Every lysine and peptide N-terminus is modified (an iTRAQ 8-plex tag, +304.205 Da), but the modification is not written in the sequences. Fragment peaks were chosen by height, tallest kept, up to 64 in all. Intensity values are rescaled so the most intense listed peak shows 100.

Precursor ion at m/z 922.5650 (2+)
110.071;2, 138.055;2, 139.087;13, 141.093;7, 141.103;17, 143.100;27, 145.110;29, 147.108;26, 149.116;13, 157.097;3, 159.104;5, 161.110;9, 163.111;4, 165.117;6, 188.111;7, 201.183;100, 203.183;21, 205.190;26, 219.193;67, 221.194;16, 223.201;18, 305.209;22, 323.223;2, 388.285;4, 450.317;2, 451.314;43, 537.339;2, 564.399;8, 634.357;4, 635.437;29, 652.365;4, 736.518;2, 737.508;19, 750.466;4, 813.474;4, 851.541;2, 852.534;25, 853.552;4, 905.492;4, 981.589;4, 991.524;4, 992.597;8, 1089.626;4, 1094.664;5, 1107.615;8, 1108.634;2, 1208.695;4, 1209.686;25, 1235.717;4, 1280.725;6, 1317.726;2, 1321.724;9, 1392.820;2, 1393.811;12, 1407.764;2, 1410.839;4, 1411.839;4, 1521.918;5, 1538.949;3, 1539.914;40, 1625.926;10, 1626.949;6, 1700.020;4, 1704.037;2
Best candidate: KDELDALK
ID confidence: high, 99%
Chemical formula: C61[13C]21H142N19[15N]3O24
Mass error: -1.5 ppm
Bond coverage: 7 of 7
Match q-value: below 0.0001
From protein: Apolipoprotein A-I-1-like (A0A3Q1F658)
Precursor neutral mass: 1843.115 Da
Labelled peaks: [(451.31, "y1"), (564.40, "y2"), (635.44, "y3"), (750.47, "y4"), (992.60, "y6"), (1107.62, "y7"), (737.51, "b1"), (852.53, "b2"), (981.59, "b3"), (1094.66, "b4"), (1209.69, "b5"), (1280.73, "b6"), (1393.81, "b7"), (305.21, "whole tag")]

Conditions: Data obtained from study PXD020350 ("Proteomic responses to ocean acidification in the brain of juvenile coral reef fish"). The sample is from Acanthochromis polyacanthus. Recorded for this sample: material: whole brain; time: juvenile, 5 weeks old; extract: protein, tryptic peptides, SCX fractionated; mixed channels: control and elevated CO2 (short-term, long-term, inter-generational) for sensitive and tolerant parental phenotypes. Proteins were proteolysed with trypsin. What were the spectra measured on? Q Exactive HF.